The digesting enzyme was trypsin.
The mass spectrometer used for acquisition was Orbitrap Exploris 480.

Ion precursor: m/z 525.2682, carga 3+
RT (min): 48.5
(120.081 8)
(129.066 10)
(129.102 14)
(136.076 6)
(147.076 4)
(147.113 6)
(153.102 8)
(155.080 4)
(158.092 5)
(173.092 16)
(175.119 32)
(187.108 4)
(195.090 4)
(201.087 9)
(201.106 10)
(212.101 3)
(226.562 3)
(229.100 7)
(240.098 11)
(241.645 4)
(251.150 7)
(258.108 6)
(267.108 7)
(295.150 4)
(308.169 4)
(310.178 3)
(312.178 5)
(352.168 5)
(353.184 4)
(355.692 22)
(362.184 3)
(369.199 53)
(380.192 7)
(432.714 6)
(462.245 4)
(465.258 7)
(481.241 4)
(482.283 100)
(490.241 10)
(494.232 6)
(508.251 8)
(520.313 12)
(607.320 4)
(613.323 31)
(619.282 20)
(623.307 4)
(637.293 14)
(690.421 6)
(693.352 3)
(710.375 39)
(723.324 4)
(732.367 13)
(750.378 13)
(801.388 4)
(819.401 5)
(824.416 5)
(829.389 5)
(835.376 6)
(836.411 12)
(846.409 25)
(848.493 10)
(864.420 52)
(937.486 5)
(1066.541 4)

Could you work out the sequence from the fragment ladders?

The precursor at m/z 525.2682, charge 3+, has a neutral mass of 1572.783 Da.

y fragments, read from the C-terminus, starting with one water and one proton (19.018):
y1 175.119: +156.101 = R
y2 312.178: +137.059 = H
y3 369.199: +57.021 = G
y4 482.283: +113.084 = L/I
y5 613.323: +131.040 = M
y6 710.375: +97.052 = P
y7 824.416: +114.041 = N
y9 1066.541: +242.125 = a gap (could be E + L/I, or K + N, in either order)
From the last y ion to the intact peptide (MH+): 507.25 = a stretch that the mass alone does not identify

b ions, from the N-terminus, starting at a proton (1.007):
b2 258.108: +257.101 = a gap (could be A + W, or C(+57.02) + P, or E + Q, in either order)
b4 508.251: +250.143 = a gap (could be H + L/I, in either order)
b5 637.293: +129.042 = E
b6 750.378: +113.085 = L/I
b7 864.420: +114.042 = N

So far the sequence reads [257.101 Da][250.143 Da]ELNPMLGHR, with masses in place of the unread parts. Each L may be isoleucine.

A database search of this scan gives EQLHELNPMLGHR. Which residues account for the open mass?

- EQ: calculated 257.101, observed 257.101
- LH: calculated 250.143, observed 250.143
Peptide mass: 1572.783 Da (calculated).

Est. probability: 99%
Ion assignments: y1-NH3 at 158.09 | y1 at 175.12 | int. PM-CO at 201.11 | int. NP at 212.10 | int. PM at 229.10 | b2-H2O at 240.10 | y4++ at 241.65 | int. LH at 251.15 | b2 at 258.11 | int. HE at 267.11 | y2-NH3 at 295.15 | int. LGH at 308.17 | y2 at 312.18 | y3-NH3 at 352.17 | b3-H2O at 353.18 | y6++ at 355.69 | int. LHE-H2O at 362.18 | y3 at 369.20 | int. LHE at 380.19 | b7++ at 432.71 | y4-NH3 at 465.26 | b8++ at 481.24 | y4 at 482.28 | b4-H2O at 490.24 | int. HELN at 494.23 | b4 at 508.25 | y5 at 613.32 | b5-H2O at 619.28 | b5 at 637.29 | y6-NH3 at 693.35 | y6 at 710.38 | b6-H2O at 732.37 | b6 at 750.38 | y7 at 824.42 | b7-H2O at 846.41 | b7 at 864.42 | y9 at 1066.54